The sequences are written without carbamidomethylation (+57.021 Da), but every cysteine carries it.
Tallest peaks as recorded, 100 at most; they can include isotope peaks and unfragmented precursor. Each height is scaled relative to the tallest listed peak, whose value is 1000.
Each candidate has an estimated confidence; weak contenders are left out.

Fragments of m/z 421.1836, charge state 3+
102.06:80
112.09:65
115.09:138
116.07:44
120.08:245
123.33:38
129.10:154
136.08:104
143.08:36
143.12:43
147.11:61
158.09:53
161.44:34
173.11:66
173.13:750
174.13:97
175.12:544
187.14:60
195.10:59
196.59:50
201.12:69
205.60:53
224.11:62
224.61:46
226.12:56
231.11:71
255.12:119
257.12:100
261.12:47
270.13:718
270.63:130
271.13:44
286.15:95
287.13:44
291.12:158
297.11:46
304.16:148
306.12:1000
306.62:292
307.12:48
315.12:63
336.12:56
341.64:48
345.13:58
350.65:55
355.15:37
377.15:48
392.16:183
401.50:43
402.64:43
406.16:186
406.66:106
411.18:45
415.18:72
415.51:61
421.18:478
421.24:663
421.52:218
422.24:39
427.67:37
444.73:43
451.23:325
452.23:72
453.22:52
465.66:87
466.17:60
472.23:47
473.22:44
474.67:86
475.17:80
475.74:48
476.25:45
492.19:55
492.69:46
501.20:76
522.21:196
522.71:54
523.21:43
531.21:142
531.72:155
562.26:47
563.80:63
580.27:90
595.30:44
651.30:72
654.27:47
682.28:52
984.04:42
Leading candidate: SLLGSDAEFER with a calcium ion in place of two protons (+37.947 Da) (unlocalised) [0.90]
Measured neutral mass: 1260.529 Da
Fragment annotation:
- 175.12: y(1)+
- 304.16: y(2)+
- 451.23: y(3)+
- 226.12: y(3)++
- 580.27: y(4)+
- 651.30: y(5)+
- 402.64: y(6)++
- 474.67: y(8)++
- 531.21: y(9)++
- 201.12: b(2)+
- 682.28: b(7)+
- 158.09: y(1)-NH3+
- 286.15: y(2)-H2O+
- 287.13: y(2)-NH3+
- 562.26: y(4)-H2O+
- 465.66: y(8)-H2O++
- 522.21: y(9)-H2O++
- 173.13: a(2)+
- 415.18: prec-H2O+++
- 421.18: prec+++
- 406.16: int. EFE
- 102.06: immonium E
- 112.09: immonium R-NH3
- 120.08: immonium F
- 174.13: a(2)+ M+1
- 415.51: prec-H2O+++ M+1
- 421.52: prec+++ M+1
- 452.23: y(3)+ M+1
- 466.17: y(8)-H2O++ M+1
- 475.17: y(8)++ M+1
- 522.71: y(9)-H2O++ M+1
- 523.21: y(9)-H2O++ M+2
- 531.72: y(9)++ M+1

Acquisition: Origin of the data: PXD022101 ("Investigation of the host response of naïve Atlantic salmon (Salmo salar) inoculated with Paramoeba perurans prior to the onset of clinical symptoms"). Biological source: Salmo salar. The sample: material: blood serum. Peptides were generated by digestion with trypsin. The mass spectrometer used was Q Exactive, with HCD as the fragmentation method.